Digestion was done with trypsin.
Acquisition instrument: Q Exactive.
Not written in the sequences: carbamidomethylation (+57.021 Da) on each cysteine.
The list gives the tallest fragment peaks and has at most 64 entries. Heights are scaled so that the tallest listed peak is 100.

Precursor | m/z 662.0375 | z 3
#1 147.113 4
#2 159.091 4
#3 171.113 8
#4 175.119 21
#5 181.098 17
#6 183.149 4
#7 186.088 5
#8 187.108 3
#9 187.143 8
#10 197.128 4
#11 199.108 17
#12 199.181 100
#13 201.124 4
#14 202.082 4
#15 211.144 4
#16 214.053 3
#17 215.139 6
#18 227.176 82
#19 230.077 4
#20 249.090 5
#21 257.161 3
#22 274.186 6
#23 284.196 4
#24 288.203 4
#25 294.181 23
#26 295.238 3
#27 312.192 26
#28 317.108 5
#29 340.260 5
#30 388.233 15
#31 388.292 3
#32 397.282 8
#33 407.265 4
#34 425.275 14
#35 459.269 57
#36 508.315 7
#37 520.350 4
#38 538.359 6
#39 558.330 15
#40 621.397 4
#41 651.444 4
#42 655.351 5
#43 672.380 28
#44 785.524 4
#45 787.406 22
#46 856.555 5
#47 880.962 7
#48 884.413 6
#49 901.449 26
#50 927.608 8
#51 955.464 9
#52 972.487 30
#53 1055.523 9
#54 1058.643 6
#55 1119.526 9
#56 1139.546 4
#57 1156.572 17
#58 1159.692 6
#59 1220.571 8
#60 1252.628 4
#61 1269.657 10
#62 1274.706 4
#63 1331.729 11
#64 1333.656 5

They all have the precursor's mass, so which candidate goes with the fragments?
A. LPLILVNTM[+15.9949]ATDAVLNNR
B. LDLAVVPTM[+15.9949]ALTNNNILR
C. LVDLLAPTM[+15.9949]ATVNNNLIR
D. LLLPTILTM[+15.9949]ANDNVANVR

Select D (LLLPTILTM[+15.9949]ANDNVANVR).

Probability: 99%
Peak assignments:
171.11,internal VA
175.12,y1+
181.10,internal PT-H2O
183.15,internal LP-CO
186.09,internal AN
187.14,internal TI-CO
197.13,internal TI-H2O
199.11,internal PT
199.18,a2+
202.08,internal ND-CO
211.14,internal LP
215.14,internal TI
227.18,b2+
230.08,internal ND
249.09,internal TM[+15.9949]
257.16,y2-NH3+
274.19,y2+
294.18,internal LPT-H2O
312.19,internal LPT
340.26,b3+
388.23,y3+
425.28,internal LLPT
459.27,y4+
520.35,b5-H2O+
538.36,b5+
651.44,b6+
655.35,y6-NH3+
672.38,y6+
787.41,y7+
901.45,y8+
955.46,y9-NH3+
972.49,y9+
1055.52,y10-CH4SO+
1119.53,y10+
1156.57,y11-CH4SO+
1220.57,y11+
1269.66,y12-CH4SO+
1333.66,y12+